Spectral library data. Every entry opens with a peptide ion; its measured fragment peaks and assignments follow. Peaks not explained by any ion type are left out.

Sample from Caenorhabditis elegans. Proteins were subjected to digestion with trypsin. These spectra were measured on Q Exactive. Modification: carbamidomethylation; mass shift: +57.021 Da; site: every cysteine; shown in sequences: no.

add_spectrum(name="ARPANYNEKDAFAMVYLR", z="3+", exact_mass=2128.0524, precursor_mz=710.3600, peakList={1085.54: (100, "y9+"), 970.51: (75, "y8+"), 916.42: (83, "b8+"), 899.47: (54, "y7+"), 888.43: (23, "a8+"), 787.38: (47, "b7+"), 770.35: (21, "b7-NH3+"), 752.41: (79, "y6+"), 704.36: (17, "precursor-H2O+++"), 681.37: (28, "y5+"), 673.34: (18, "b6+"), 580.27: (22, "b10++"), 550.34: (12, "y4+"), 510.28: (29, "b5+"), 228.15: (18, "b2+"), 175.12: (28, "y1+")})
ID confidence: 99%